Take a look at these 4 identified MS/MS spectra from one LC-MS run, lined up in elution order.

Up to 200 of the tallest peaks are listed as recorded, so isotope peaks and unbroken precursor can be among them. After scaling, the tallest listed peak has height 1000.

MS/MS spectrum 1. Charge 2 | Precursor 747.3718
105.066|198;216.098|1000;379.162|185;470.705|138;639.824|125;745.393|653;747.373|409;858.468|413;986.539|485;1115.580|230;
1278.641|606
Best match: SQYEQLAEQNRK (high)
Monoisotopic mass: 1492.7270 Da | Protein match: Keratin, type I cytoskeletal 10 (KRT10, P13645) | Observed mass: 1492.729 Da
Fragment annotation:
216.098: b2
379.162: b3
639.824: y10++
745.393: y6
747.373: precursor++
986.539: y8
1115.580: y9
1278.641: y10

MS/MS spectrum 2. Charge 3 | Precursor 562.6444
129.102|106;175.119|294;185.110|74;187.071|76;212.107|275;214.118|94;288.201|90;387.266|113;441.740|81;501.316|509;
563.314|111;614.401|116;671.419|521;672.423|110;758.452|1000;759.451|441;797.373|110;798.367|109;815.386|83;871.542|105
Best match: QATKEAGEISGLNVLR (very high)
Monoisotopic mass: 1684.9108 Da | Observed mass: 1684.911 Da
Fragment annotation:
175.119: y1
187.071: internal GE
214.118: internal NV
288.201: y2
387.266: y3
501.316: y4
614.401: y5
671.419: y6
672.423: y6 M+1
758.452: y7
759.451: y7 M+1
797.373: b8-H2O
815.386: b8
871.542: y8

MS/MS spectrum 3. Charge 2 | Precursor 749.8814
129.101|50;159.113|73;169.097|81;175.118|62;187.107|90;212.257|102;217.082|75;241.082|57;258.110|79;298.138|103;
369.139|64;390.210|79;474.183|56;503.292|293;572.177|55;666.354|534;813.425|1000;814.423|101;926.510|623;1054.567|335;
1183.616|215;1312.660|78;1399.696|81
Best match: VSEEQLFYLQSR (very high)
Monoisotopic mass: 1497.7464 Da | Observed mass: 1497.748 Da
Fragment annotation:
159.113: a2
169.097: b2-H2O
175.118: y1
187.107: b2
217.082: internal SE
258.110: internal EQ
298.138: b3-H2O
390.210: y3
474.183: internal SEEQ
503.292: y4
666.354: y5
813.425: y6
814.423: y6 M+1
926.510: y7
1054.567: y8
1183.616: y9
1312.660: y10
1399.696: y11

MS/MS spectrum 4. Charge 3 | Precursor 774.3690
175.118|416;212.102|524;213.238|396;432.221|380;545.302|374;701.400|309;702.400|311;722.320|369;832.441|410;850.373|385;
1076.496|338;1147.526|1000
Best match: M[Oxidation]PSAVGYQPNLADEMGVLQER (high)
Monoisotopic mass: 2320.0828 Da | Observed mass: 2320.085 Da
Fragment annotation:
175.118: y1
212.102: internal PN
432.221: y3
545.302: y4
701.400: y6
722.320: b7
832.441: y7
850.373: b8
1076.496: y9
1147.526: y10

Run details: Taxon: Microbacterium sp. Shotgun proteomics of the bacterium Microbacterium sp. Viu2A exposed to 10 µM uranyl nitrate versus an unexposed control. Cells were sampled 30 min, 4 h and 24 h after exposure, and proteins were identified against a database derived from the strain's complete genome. The sample: strain: Viu2A. Cleavage enzyme: trypsin. Spectra were acquired on Q Exactive HF.